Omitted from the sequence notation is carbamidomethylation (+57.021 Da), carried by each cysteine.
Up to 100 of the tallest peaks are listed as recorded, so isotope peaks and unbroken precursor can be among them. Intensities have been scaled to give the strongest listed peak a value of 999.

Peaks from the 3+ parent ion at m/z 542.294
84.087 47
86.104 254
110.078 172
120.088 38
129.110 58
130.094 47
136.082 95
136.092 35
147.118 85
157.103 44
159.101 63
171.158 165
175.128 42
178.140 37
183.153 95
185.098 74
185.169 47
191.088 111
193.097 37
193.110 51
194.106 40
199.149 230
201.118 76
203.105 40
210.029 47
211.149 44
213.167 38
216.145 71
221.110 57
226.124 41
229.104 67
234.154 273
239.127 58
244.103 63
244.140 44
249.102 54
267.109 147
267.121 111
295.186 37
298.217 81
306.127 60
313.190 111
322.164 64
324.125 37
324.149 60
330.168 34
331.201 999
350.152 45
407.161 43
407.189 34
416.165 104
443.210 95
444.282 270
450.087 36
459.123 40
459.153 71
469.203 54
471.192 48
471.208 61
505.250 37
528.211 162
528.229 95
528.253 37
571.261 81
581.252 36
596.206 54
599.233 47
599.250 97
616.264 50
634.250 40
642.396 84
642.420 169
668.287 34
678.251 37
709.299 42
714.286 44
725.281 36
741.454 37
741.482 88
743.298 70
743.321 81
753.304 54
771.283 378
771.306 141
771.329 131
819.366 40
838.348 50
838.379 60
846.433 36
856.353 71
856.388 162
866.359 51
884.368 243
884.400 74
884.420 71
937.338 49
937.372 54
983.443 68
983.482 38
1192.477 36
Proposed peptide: HEGFGADGLVVVLPSK
How sure: 99%
PTMs: none
Chemical formula: C74H117N19O22
Intensity explained: 42%
Backbone bonds with an ion: 13 of 15
Ions assigned: 147.118 (y1), 157.103 (y3-18^2), 234.154 (y2), 249.102 (b2-18), 267.109 (b2), 298.217 (int(VVV)), 306.127 (b3-18), 313.190 (y3-18), 324.125 (b3), 331.201 (y3), 443.210 (a4), 444.282 (y4), 471.192 (b4), 528.211 (b5), 571.261 (a6), 581.252 (b6-18), 599.250 (b6), 642.396 (y13-18^2), 642.420 (y6), 714.286 (b7), 741.482 (y7), 743.321 (a8), 753.304 (b8-18), 771.306 (b8), 856.388 (a9), 866.359 (b9-18), 884.400 (b9), 983.443 (b10)

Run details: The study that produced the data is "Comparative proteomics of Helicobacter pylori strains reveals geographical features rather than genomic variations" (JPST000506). The sample: organism: Helicobacter pylori. Proteins were subjected to digestion with trypsin.